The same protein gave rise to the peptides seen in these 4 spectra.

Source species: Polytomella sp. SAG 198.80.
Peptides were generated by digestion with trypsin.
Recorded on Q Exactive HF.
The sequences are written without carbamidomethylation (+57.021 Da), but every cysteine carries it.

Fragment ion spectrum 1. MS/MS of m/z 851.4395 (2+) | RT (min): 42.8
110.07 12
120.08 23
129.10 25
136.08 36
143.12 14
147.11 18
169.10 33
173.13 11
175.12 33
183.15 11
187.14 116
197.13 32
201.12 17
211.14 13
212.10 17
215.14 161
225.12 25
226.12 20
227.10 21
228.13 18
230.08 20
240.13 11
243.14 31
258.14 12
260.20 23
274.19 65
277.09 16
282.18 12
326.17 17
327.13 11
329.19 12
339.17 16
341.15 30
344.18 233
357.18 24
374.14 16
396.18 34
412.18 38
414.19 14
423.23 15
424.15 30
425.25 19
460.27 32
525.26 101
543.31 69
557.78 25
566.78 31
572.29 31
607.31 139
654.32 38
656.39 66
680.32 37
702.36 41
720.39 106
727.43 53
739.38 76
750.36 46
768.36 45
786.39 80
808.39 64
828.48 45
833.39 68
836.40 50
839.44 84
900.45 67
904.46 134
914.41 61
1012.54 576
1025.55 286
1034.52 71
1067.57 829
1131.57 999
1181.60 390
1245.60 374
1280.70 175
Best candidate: TLEINPENAIM(+15.99)AELK (very strong, 99%)
Ions assigned:
129.10  y1-H2O
147.11  y1
187.14  a2
197.13  b2-H2O
215.14  b2
260.20  y2
326.17  b3-H2O
339.17  int EIN-H2O
341.15  int NPE
344.18  b3
357.18  int EIN
412.18  int PENA
460.27  y4
543.31  y5-CH4SO
557.78  y10-NH3²⁺
607.31  y5
656.39  y6-CH4SO
720.39  y6
727.43  y7-CH4SO
1034.52  y9
1067.57  y10-CH4SO
1131.57  y10
1245.60  y11

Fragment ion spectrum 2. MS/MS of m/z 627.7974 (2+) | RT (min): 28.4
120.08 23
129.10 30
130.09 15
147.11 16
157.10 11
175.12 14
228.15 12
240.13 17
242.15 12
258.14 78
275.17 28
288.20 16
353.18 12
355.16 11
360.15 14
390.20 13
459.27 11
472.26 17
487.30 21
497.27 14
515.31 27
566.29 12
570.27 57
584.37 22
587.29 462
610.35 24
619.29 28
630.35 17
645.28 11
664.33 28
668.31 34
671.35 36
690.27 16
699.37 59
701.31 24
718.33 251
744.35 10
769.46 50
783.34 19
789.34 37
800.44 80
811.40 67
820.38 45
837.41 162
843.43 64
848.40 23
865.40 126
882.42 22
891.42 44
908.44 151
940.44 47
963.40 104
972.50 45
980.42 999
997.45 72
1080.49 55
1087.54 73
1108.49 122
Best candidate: RAPFDMFDQK (very strong, 99%)
Ions assigned:
120.08  Imm-F
129.10  y1-H2O
130.09  y1-NH3
147.11  y1
228.15  b2
258.14  y2-NH3
275.17  y2
360.15  int PFD
390.20  y3
472.26  b4
570.27  b5-NH3
587.29  b5
619.29  precursor-NH3²⁺
668.31  y5
701.31  b6-NH3
718.33  b6
837.41  a7
865.40  b7
963.40  b8-NH3
980.42  b8
1080.49  y9-H2O
1108.49  b9

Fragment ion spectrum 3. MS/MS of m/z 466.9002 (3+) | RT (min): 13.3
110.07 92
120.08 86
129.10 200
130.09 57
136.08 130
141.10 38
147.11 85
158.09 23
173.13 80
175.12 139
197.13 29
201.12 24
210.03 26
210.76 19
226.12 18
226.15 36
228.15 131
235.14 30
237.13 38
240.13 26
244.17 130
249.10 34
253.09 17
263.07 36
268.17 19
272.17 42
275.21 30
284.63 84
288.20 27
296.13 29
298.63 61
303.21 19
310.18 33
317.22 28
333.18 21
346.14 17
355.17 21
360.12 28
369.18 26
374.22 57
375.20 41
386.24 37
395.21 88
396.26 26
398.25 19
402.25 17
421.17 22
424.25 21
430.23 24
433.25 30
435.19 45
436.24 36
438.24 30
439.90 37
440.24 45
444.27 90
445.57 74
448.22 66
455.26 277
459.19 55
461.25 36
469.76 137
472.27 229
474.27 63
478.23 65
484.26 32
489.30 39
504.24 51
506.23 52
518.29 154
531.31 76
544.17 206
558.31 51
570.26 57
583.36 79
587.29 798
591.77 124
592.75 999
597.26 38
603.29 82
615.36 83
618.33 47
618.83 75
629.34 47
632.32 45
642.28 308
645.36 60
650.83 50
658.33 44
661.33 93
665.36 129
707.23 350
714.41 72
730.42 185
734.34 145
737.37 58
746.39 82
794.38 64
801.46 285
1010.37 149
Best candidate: RAPFDM(+15.99)FDQKK (very strong, 99%)
Ions assigned:
120.08  Imm-F
129.10  y1-H2O
130.09  y1-NH3
147.11  y1
228.15  b2
275.21  y2
333.18  y5²⁺
386.24  y3-NH3
444.27  a4
445.57  precursor-CH4SO³⁺
472.27  b4
518.29  y4
570.26  b5-NH3
587.29  b5
665.36  y5
734.34  b6
794.38  y6-H2O

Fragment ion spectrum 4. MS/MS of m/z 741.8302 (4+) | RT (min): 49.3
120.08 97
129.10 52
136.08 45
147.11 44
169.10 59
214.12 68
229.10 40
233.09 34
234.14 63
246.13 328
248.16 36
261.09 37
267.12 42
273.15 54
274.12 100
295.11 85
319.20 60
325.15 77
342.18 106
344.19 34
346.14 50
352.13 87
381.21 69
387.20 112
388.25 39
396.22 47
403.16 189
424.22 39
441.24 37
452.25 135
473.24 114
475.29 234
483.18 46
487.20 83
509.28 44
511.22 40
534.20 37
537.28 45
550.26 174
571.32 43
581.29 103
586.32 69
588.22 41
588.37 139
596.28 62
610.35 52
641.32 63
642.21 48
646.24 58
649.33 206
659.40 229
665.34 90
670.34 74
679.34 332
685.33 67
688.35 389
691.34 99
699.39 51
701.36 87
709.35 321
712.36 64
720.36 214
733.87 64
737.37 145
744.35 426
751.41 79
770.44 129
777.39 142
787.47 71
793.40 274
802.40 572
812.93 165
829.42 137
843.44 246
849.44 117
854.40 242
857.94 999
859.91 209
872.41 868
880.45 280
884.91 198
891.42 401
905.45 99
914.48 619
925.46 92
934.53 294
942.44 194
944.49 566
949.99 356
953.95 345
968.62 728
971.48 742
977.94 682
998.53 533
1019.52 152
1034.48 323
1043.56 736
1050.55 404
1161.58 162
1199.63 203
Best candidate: CLEMFSEIADNKDDYNKFYEAFSK (very strong, 99%)
Ions assigned:
120.08  Imm-F
129.10  y1-H2O
136.08  Imm-Y
147.11  y1
234.14  y2
246.13  a2
274.12  b2
381.21  y3
403.16  b3
452.25  y4
534.20  b4
581.29  y5
744.35  y6
884.91  y14²⁺
891.42  y7
977.94  y16²⁺
1019.52  y8
1034.48  y17²⁺

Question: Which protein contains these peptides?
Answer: Histidine kinase/HSP90-like ATPase domain-containing protein (PPAR00522_LOCUS4329, A0A7S0YC02, Polytomella parva).

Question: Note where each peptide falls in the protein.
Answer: RAPFDMFDQK (315-324), RAPFDMFDQKK (315-325), CLEMFSEIADNKDDYNKFYEAFSK (389-412), TLEINPENAIMAELK (602-616).

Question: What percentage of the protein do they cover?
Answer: That is 50 of 699 residues, so 7%.